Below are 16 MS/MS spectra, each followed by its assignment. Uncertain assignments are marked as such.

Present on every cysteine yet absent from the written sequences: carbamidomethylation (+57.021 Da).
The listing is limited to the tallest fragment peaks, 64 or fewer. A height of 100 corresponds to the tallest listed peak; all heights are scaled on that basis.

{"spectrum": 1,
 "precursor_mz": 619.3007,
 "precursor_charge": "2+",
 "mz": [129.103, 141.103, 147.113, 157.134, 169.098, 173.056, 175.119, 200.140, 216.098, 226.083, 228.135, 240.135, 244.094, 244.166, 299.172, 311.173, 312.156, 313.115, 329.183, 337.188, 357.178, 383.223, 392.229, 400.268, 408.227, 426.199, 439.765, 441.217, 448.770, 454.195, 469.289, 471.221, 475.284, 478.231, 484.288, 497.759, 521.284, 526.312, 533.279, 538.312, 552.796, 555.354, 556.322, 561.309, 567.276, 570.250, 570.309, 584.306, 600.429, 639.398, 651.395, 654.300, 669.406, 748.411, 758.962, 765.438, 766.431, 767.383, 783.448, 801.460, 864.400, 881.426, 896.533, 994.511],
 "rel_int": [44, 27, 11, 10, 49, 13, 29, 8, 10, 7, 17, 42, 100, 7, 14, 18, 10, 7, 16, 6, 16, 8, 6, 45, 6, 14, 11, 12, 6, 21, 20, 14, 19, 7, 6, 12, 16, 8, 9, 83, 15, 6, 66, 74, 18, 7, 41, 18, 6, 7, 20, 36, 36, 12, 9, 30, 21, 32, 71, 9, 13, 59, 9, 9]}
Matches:
* GDALNLSS[+79.9663]PKR | high, 99%
Labelled peaks:
b2 173.056
y1 175.119
internal LN-CO 200.140
a3 216.098
b3-H2O 226.083
internal LN 228.135
b3 244.094
internal ALN 299.172
a4 329.183
b4 357.178
y7-H3PO4^2 392.229
y3 400.268
y7^2 441.217
y8-H3PO4^2 448.770
b5-NH3 454.195
y4-H3PO4 469.289
b5 471.221
y9-H3PO4^2 484.288
y8^2 497.759
y9^2 533.279
y5-H3PO4 556.322
parent-H3PO4^2 570.309
b6 584.306
y5 654.300
y6-H3PO4 669.406
y6 767.383
y7-H3PO4 783.448
y7-NH3 864.400
y7 881.426
y8-H3PO4 896.533
y8 994.511

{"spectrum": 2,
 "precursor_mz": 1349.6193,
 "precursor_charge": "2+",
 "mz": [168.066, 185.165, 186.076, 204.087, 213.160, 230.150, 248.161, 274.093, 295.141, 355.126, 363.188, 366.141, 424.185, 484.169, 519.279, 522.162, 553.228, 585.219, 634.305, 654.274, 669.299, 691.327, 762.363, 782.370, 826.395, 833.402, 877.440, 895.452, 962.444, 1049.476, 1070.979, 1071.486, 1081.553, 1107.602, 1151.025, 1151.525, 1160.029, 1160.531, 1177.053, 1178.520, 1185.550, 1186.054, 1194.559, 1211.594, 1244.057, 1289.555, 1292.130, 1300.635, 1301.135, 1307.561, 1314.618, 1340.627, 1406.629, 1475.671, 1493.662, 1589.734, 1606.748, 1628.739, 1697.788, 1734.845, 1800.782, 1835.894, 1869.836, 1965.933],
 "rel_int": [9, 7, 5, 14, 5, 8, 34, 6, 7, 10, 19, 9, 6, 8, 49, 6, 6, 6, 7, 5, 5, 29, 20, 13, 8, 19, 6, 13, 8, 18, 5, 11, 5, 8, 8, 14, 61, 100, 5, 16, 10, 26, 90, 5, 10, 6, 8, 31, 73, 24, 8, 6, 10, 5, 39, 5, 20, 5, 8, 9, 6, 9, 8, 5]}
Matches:
* LVPS[+79.9663]QEETKLSVEESEAAGDGVDTK | fairly high, 95%
Labelled peaks:
a2 185.165
b2 213.160
y2-H2O 230.150
y2 248.161
y3 363.188
y5 519.279
internal PS[+79.9663]QE 522.162
y6 634.305
y7 691.327
y8 762.363
y9 833.402
y10 962.444
y11 1049.476
b10-H3PO4 1107.602
b22-NH3^2 1160.029
b22-NH3^2 M+1 1160.531
b23-H3PO4^2 1177.053
y12 1178.520
y23-H3PO4^2 1194.559
y13-H2O 1289.555
parent-H3PO4^2 1300.635
parent-H3PO4^2 M+1 1301.135
y13 1307.561
parent-H2O^2 1340.627
y14 1406.629
y15 1493.662
y16-NH3 1589.734
y16 1606.748
y17 1734.845
y18 1835.894

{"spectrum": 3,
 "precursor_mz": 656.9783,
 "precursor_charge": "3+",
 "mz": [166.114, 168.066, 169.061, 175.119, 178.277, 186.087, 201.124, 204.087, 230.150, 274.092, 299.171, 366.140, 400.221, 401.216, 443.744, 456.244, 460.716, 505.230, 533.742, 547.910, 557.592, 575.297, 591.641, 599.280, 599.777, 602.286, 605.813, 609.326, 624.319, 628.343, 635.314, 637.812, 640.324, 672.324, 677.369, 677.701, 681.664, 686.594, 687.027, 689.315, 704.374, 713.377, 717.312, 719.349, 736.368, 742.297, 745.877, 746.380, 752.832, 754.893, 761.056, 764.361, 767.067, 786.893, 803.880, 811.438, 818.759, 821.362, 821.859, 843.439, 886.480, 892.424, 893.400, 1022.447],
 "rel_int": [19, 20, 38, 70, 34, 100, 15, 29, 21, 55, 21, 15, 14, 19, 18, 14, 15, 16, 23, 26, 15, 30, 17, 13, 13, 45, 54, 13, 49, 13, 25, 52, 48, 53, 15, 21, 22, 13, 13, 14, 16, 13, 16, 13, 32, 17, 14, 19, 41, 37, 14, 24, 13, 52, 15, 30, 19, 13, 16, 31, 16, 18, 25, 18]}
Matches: unassigned

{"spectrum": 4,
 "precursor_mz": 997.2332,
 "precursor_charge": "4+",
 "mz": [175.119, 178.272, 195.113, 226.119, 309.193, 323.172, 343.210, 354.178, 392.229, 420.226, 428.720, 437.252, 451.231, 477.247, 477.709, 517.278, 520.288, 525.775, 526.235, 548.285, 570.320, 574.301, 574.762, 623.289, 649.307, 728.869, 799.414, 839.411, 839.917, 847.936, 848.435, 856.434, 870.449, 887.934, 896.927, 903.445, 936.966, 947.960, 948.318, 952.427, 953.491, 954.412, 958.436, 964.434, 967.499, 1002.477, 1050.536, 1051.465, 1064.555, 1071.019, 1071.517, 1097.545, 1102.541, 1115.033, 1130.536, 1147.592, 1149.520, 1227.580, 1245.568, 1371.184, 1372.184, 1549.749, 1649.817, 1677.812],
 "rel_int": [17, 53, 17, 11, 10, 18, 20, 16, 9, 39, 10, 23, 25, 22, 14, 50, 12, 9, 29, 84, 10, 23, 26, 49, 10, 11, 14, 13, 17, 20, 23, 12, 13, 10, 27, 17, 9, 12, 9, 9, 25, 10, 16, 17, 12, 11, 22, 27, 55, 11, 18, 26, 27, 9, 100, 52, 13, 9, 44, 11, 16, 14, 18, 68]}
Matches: no reliable match

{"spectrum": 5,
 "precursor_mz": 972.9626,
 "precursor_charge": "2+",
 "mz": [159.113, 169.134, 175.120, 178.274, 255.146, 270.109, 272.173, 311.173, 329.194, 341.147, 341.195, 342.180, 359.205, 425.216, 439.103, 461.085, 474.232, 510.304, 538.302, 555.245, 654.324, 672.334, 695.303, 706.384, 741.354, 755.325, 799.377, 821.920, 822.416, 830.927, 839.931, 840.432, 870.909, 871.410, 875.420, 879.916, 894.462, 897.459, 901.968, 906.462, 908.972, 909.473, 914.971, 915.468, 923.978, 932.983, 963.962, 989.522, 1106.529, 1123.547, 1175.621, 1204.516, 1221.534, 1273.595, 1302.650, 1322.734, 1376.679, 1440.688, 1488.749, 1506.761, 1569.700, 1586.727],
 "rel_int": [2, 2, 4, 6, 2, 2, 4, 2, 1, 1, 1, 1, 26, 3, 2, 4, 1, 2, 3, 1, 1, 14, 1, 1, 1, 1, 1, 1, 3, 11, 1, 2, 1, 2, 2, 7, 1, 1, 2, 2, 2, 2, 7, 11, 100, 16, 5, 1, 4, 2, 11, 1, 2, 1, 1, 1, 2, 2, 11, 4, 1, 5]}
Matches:
* SVPVNNLPERS[+79.9663]PTDSPR | high, 99%
Labelled peaks:
a2 159.113
y1 175.120
y2-NH3 255.146
y2 272.173
internal PVN 311.173
y3-H2O 341.195
y3-NH3 342.180
y3 359.205
internal PVNN 425.216
y4 474.232
internal PVNNL 538.302
y6-H2O 654.324
y6 672.334
y7-H3PO4 741.354
y15-H3PO4^2 830.927
y15-H2O^2 870.909
y15-NH3^2 871.410
y15^2 879.916
y8-H3PO4 897.459
parent-H3PO4^2 923.978
parent-H2O^2 963.962
y10-H3PO4 1123.547
b11-H3PO4 1175.621
y10 1221.534
b11 1273.595
b14-H3PO4 1488.749
b14-NH3 1569.700
b14 1586.727

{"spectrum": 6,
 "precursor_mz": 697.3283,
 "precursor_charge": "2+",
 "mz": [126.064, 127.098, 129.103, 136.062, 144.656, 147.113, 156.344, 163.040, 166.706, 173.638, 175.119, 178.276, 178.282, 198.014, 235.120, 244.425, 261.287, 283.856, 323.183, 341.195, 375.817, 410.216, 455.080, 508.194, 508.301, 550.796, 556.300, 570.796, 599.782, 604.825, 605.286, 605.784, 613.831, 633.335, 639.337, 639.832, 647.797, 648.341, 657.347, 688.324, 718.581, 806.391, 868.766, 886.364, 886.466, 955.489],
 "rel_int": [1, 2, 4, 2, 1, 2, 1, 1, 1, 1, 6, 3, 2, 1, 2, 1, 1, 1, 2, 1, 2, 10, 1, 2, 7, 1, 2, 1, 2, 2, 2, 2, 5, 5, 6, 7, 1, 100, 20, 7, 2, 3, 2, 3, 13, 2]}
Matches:
* SPRS[+79.9663]PSGHPHVR | high, 98%
Labelled peaks:
y1 175.119
internal HP 235.120
b3-H2O 323.183
b3 341.195
b4-H3PO4 410.216
b4 508.194
y4 508.301
y10-H3PO4^2 556.300
y11-H3PO4^2 604.825
y10^2 605.286
y10^2 M+1 605.784
parent-H3PO4^2 648.341
parent-H2O^2 688.324
b8 886.364
y8 886.466
y9-H3PO4 955.489

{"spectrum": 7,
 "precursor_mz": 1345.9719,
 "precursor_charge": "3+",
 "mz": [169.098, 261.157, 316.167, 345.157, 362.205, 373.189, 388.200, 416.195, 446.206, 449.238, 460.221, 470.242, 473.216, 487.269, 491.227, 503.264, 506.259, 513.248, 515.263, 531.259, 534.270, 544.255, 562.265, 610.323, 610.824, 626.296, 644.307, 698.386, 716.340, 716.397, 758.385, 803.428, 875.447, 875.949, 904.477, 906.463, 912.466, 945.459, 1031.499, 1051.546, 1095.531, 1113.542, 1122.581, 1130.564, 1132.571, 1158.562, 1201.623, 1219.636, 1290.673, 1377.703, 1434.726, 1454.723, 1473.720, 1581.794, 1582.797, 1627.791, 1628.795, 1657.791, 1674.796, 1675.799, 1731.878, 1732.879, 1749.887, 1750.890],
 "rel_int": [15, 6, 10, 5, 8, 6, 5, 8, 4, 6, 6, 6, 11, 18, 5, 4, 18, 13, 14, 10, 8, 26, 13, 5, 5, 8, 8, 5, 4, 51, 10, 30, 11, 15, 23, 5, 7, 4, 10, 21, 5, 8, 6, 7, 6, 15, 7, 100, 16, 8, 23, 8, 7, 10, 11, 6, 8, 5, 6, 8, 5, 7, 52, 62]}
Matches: unassigned

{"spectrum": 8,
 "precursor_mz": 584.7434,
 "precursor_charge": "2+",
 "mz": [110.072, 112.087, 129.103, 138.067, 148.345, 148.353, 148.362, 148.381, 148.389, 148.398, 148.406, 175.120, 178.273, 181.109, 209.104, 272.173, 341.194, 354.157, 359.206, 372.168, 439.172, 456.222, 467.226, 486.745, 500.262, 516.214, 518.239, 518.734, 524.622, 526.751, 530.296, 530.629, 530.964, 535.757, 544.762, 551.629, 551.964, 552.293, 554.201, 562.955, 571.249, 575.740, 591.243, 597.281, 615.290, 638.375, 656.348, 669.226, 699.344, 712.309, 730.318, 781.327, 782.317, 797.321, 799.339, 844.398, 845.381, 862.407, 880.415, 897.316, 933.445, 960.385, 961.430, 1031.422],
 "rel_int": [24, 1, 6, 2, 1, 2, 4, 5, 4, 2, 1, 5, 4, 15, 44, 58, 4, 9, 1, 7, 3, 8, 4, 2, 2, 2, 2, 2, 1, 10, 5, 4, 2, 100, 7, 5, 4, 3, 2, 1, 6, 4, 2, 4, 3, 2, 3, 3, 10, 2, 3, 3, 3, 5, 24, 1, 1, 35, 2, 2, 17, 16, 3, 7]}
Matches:
* HAYKDDS[+79.9663]PR | high, 99%
Labelled peaks:
imm(H) 110.072
imm(R-NH3) 112.087
y1 175.120
a2 181.109
b2 209.104
y2 272.173
y3-H3PO4 341.194
b3-H2O 354.157
b3 372.168
y3 439.172
y4-H3PO4 456.222
y8-H3PO4^2 467.226
b4 500.262
y8^2 516.214
parent-H3PO4^2 535.757
y4 554.201
y5-H3PO4 571.249
parent-H2O^2 575.740
b5-H2O 597.281
b5 615.290
y5 669.226
y6-H3PO4 699.344
b6-H2O 712.309
b6 730.318
y6 797.321
b7-H3PO4 799.339
y7-H3PO4 862.407
b7 897.316
y8-H3PO4 933.445
y7 960.385
y8 1031.422

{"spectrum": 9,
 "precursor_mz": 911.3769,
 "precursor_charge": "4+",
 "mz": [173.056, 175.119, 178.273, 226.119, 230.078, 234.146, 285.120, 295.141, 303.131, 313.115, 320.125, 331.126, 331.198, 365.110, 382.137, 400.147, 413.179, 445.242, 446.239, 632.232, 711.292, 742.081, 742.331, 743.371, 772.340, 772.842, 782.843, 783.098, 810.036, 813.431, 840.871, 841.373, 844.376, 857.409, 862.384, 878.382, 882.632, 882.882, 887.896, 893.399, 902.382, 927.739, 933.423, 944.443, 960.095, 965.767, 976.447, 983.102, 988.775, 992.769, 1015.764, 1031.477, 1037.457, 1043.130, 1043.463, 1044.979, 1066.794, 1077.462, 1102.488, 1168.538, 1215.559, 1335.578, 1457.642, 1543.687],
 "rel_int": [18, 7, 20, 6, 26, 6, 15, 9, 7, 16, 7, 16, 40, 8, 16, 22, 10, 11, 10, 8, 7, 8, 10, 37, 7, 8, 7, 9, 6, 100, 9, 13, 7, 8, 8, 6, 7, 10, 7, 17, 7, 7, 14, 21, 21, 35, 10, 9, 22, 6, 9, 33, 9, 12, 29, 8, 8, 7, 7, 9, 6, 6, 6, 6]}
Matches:
* DGGTSYS[+79.9663]PQENSHNHSALHSSNSHSSNPSNNPSK | medium, 75%
* DGGTSYSPQENS[+79.9663]HNHSALHSSNSHSSNPSNNPSK | very low, 10%
Localization is not certain.
Labelled peaks, assuming the first:
b2 173.056
internal PQ 226.119
b3 230.078
y2 234.146
a4 303.131
b4-H2O 313.115
b4 331.126
y3 331.198
b5-H2O 400.147
internal NPSN 413.179
y4 445.242
y7 743.371
y15^2 772.340
y15^2 M+1 772.842
y16^2 840.871
y16^2 M+1 841.373
y8 857.409
y33^4 882.632
y33^4 M+1 882.882
y26^3 933.423
y9 944.443
y27^3 965.767
y19^2 976.447
y10 1031.477
y20^2 1044.979
y11 1168.538
y25^2 1335.578
y15 1543.687

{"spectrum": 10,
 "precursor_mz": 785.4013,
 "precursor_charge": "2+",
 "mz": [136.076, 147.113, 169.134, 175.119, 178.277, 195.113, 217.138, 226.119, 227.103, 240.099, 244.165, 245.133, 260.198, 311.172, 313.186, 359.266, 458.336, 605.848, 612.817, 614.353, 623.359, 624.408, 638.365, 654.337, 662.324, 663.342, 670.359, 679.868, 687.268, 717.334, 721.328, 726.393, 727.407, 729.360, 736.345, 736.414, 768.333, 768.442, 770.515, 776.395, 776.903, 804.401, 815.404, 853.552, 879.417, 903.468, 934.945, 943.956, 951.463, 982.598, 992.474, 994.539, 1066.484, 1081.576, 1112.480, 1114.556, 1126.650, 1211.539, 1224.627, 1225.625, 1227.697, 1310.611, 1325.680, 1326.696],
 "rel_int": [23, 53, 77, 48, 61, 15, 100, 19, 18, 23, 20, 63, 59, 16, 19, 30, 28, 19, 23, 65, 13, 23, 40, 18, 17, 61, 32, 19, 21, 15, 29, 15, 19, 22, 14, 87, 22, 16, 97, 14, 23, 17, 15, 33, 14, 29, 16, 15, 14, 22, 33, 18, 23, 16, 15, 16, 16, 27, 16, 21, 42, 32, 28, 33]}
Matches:
* LMTGSET[+79.9663]PSKVVIK | fairly high, 95%
Labelled peaks:
y1 147.113
a2 217.138
b2 245.133
y2 260.198
internal PSK 313.186
y3 359.266
y4 458.336
y11^2 612.817
y12-H3PO4^2 614.353
internal PSKVVI 624.408
y12-H2O^2 654.337
y12^2 663.342
y13-H3PO4^2 679.868
parent-H3PO4^2 736.414
y7 770.515
parent-H2O^2 776.395
parent-H2O^2 M+1 776.903
y8-H3PO4 853.552
y9-H3PO4 982.598
b10 1112.480
y11-H3PO4 1126.650
b11 1211.539
y11 1224.627
y11 M+1 1225.625
y12-H3PO4 1227.697
b12 1310.611
y12 1325.680
y12 M+1 1326.696

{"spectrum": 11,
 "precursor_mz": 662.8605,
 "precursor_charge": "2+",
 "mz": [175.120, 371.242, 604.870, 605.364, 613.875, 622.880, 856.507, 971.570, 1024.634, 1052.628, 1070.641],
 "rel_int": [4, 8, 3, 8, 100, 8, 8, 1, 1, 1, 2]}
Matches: none found

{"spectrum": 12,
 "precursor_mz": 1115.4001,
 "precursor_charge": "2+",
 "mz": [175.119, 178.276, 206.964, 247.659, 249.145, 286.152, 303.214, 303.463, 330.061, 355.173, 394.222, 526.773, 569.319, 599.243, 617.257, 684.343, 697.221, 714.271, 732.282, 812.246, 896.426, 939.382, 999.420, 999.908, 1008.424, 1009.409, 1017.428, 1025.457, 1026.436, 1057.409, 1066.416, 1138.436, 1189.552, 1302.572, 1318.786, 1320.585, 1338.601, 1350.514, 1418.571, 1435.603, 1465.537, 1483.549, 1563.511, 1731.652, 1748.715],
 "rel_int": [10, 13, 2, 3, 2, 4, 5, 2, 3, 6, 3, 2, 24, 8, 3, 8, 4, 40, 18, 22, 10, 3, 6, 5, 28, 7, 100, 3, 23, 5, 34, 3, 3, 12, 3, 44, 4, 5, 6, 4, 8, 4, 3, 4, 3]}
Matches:
* RES[+79.9663]EDDPES[+79.9663]EPDDHEKR | high, 99%
Labelled peaks:
y1 175.119
b2 286.152
y2 303.214
b3-H3PO4 355.173
y4 569.319
b5-H3PO4 599.243
y5 684.343
b5 697.221
b6-H3PO4 714.271
b6 812.246
y7 896.426
y8 1025.457
parent-H3PO4^2 1066.416
y11-H3PO4 1320.585
y11 1418.571
y12-H3PO4 1435.603
b13-H3PO4 1563.511

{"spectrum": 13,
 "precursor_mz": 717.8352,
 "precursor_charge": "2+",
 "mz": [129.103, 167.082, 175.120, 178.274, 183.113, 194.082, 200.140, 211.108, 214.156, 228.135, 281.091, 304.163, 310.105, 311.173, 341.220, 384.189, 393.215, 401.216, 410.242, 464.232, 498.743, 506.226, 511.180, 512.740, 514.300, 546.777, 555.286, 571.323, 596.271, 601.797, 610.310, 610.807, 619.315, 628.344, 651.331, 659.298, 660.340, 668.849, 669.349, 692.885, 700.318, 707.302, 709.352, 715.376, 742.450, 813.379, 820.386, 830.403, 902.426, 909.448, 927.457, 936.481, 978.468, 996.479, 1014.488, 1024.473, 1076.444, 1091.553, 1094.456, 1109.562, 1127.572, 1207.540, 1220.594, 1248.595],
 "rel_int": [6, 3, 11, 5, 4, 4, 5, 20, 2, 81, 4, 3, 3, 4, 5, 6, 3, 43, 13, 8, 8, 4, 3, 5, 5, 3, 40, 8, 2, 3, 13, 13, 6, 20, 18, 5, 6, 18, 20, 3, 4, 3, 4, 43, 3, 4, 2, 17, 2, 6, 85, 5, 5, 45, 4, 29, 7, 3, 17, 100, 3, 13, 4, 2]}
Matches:
* VQIS[+79.9663]PDSGGLPER | high, 99%
Labelled peaks:
y1 175.120
a2 200.140
b2-NH3 211.108
b2 228.135
internal IS[+79.9663] 281.091
y2 304.163
b3 341.220
y3-NH3 384.189
y3 401.216
b4-H3PO4 410.242
y9^2 464.232
y10-H3PO4^2 498.743
y4 514.300
y11-H3PO4^2 555.286
y5 571.323
y12-H3PO4^2 619.315
y6 628.344
y12-H2O^2 659.298
parent-H3PO4^2 668.849
parent-H3PO4^2 M+1 669.349
b7-H3PO4 709.352
y7 715.376
y8-NH3 813.379
y8 830.403
y9-H2O 909.448
y9 927.457
b10-H3PO4 936.481
y10-H3PO4 996.479
y10-H2O 1076.444
y10 1094.456
y11-H3PO4 1109.562
y11 1207.540

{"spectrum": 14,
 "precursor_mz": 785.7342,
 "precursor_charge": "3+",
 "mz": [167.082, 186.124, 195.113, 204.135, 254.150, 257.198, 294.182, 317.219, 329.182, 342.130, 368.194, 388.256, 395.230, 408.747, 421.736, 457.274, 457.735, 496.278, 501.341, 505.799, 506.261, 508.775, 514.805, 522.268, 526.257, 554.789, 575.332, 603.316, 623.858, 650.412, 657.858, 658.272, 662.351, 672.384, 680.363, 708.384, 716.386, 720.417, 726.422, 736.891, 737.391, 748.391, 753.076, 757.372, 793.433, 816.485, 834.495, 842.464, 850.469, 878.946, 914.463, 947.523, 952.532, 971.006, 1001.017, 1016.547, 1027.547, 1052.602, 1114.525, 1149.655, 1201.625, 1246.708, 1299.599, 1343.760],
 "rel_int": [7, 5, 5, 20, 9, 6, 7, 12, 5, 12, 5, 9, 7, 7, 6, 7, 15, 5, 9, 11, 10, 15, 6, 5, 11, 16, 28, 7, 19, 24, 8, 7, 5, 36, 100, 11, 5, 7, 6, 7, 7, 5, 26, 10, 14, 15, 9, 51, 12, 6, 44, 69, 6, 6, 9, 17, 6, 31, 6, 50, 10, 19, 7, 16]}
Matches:
* KKGPRT[+79.9663]PS[+79.9663]PPPPIPEDIALGK | high, 99%
Labelled peaks:
y2-H2O 186.124
internal PP 195.113
y2 204.135
b2 257.198
y3 317.219
internal PED 342.130
y4 388.256
y8^2 421.736
b8-H3PO4^2 457.735
y5 501.341
b9-H3PO4^2 506.261
internal PEDIA 526.257
b10-H3PO4^2 554.789
y11^2 575.332
b11-H3PO4^2 603.316
y12^2 623.858
b6-H3PO4 650.412
y13^2 672.384
b13-H3PO4^2 708.384
b6 748.391
parent-H3PO4^3 753.076
b13^2 757.372
y8 842.464
b16-H3PO4^2 878.946
b8-H3PO4 914.463
b18-H3PO4^2 971.006
y19-H3PO4^2 1001.017
b19-H3PO4^2 1027.547
y10 1052.602
y11 1149.655
y12 1246.708
y13 1343.760

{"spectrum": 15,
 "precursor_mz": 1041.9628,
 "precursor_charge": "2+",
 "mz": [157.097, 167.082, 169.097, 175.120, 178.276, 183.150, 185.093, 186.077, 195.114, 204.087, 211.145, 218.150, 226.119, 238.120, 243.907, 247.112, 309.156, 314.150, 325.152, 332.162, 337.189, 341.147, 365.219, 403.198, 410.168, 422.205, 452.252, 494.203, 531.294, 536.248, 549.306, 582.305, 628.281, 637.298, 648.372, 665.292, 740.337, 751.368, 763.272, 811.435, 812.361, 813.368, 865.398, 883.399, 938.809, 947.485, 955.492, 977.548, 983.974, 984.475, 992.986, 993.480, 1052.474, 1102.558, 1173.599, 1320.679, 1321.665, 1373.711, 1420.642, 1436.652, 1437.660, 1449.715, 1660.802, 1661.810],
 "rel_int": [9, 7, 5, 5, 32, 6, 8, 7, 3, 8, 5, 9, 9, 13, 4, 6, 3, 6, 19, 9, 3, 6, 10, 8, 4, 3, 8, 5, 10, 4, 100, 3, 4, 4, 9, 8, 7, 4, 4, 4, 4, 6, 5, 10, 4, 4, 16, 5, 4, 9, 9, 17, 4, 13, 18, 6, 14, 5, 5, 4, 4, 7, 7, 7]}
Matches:
* SPAS[+79.9663]PNEFAFGSYVPSFAK | low, 55%
* S[+79.9663]PASPNEFAFGSYVPSFAK | low, 45%
Localization is not certain.
Labelled peaks, assuming the first:
a2 157.097
b2-H2O 167.082
internal PA 169.097
b2 185.093
y2 218.150
b3-H2O 238.120
internal PSF-H2O 314.150
b4-H3PO4 325.152
internal PSF 332.162
internal PNE 341.147
y3 365.219
internal PSFA 403.198
b5-H3PO4 422.205
y4 452.252
y5-H2O 531.294
b6-H3PO4 536.248
y5 549.306
y6 648.372
b7-H3PO4 665.292
b7 763.272
y7 811.435
b8-H3PO4 812.361
b9-H3PO4 883.399
y9 955.492
parent-H3PO4^2 992.986
parent-H3PO4^2 M+1 993.480
y10 1102.558
y11 1173.599
y12 1320.679
b14-H3PO4 1436.652
b14-H3PO4 M+1 1437.660
y13 1449.715
y15 1660.802
y15 M+1 1661.810

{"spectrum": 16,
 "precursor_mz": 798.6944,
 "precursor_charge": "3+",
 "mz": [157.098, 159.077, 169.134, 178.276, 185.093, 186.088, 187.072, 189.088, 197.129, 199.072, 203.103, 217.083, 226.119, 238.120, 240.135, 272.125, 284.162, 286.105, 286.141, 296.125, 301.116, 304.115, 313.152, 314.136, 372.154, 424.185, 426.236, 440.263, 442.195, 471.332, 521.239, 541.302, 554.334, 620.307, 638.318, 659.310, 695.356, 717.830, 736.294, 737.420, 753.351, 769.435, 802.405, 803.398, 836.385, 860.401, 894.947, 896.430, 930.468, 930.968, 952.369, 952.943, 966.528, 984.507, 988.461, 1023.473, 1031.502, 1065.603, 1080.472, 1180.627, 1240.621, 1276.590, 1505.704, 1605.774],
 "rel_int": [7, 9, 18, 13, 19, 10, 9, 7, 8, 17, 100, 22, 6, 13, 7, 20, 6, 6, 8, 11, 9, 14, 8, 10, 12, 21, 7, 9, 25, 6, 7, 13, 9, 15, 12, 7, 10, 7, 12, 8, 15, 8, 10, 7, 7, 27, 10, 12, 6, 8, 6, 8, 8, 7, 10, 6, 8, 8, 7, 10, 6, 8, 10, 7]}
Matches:
* VGDST[+79.9663]PVSEKPVSAAVDANASESP | low, 60%
* VGDS[+79.9663]TPVSEKPVSAAVDANASESP | low, 40%
Localization is not certain.
Labelled peaks, assuming the first:
b2 157.098
internal SA 159.077
internal PV-CO 169.134
y2-H2O 185.093
internal AN 186.088
internal DA 187.072
internal SE-CO 189.088
internal PV 197.129
internal SE-H2O 199.072
y2 203.103
internal SE 217.083
b3 272.125
internal PVS 284.162
internal SES-H2O 286.105
internal AVD 286.141
internal DAN 301.116
internal SES 304.115
y3-H2O 314.136
internal DANA 372.154
internal PVSAA 426.236
b5-H3PO4 442.195
internal PVSEK 541.302
b7-H3PO4 638.318
b14^2 717.830
b7 736.294
b15^2 753.351
b17^2 860.401
b9 952.369
b19^2 952.943
b20^2 988.461
b21-NH3^2 1023.473
b10 1080.472
b12 1276.590
b15 1505.704

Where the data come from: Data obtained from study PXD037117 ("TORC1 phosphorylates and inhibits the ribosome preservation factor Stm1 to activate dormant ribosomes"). Species listed for the study: Saccharomyces cerevisiae and Homo sapiens. Measured on Orbitrap Fusion Lumos.